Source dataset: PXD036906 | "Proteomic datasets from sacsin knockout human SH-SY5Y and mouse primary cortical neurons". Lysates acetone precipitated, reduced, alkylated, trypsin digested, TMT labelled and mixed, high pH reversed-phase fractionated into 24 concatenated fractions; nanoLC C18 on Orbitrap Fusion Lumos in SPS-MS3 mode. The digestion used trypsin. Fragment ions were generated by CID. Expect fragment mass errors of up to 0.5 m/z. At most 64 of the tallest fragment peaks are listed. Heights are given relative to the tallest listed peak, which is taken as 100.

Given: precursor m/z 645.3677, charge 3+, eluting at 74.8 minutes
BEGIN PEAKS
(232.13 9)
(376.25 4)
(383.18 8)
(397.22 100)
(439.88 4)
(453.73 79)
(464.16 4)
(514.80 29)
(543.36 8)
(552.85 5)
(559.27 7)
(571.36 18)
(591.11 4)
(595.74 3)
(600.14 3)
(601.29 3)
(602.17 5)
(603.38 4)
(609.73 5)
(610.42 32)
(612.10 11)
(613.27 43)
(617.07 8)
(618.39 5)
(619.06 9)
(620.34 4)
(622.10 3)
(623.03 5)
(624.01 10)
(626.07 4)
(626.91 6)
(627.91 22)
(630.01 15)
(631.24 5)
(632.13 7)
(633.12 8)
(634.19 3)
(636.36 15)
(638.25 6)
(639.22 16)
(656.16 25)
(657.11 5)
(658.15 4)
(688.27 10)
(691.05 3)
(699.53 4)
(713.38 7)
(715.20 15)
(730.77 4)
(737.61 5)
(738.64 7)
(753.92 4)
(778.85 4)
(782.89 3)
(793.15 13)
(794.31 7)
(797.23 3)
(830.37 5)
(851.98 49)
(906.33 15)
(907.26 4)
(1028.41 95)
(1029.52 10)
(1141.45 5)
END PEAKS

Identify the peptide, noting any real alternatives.
1) (+229.16)-DVVLHLPTDGVVLDGR	99%

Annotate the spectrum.
232.13: y2; 397.22: b5²⁺; 453.73: b6²⁺; 514.80: y10²⁺; 552.85: b8²⁺; 559.27: y5; 571.36: y11²⁺; 610.42: b9²⁺; 638.25: b4-H2O; 656.16: b4; 657.11: b4+i; 688.27: b11²⁺; 715.20: y7; 793.15: b5; 830.37: y8; 851.98: b14²⁺; 906.33: b6; 907.26: b6+i; 1028.41: y10; 1029.52: y10+i; 1141.45: y11